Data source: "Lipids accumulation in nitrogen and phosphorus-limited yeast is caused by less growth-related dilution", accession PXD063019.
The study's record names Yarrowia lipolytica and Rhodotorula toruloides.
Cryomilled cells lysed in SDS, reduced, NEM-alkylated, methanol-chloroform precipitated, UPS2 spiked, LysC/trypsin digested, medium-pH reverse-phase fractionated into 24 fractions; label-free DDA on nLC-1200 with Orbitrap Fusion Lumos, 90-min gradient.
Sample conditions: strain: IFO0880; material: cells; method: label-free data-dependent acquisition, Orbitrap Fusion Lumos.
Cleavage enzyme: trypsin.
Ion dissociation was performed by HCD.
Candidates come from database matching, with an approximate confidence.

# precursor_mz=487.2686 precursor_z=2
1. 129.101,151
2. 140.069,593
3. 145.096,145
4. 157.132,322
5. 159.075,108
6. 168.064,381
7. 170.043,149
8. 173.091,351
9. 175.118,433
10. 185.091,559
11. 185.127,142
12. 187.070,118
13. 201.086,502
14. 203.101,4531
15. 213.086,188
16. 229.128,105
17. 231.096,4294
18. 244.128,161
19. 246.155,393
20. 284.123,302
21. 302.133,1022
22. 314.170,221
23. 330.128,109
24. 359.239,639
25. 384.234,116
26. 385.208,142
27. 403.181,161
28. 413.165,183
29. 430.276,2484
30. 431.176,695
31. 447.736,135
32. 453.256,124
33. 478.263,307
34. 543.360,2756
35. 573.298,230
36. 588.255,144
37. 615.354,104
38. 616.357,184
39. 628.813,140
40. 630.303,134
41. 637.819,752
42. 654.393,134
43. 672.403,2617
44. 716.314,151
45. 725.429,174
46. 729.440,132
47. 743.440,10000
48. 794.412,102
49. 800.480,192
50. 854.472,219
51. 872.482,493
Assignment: TEAEIALAR 0.99
Calculated mass: 972.5240 Da
Cleavages seen: 8 of 8
Order taken from the database: none
What each peak is: 175.12 (y1) | 246.16 (y2) | 359.24 (y3) | 430.28 (y4) | 543.36 (y5) | 672.40 (y6) | 743.44 (y7) | 872.48 (y8) | 231.10 (b2) | 302.13 (b3) | 431.18 (b4) | 229.13 (y2-NH3) | 654.39 (y6-H2O) | 725.43 (y7-H2O) | 854.47 (y8-H2O) | 213.09 (b2-H2O) | 284.12 (b3-H2O) | 413.17 (b4-H2O) | 203.10 (a2) | 403.18 (a4) | 478.26 (prec-H2O++) | 157.13 (int. IA-CO) | 173.09 (int. EA-CO) | 185.13 (int. IA) | 201.09 (int. EA) | 314.17 (int. AEI) | 330.13 (int. EAE) | 385.21 (int. AEIA)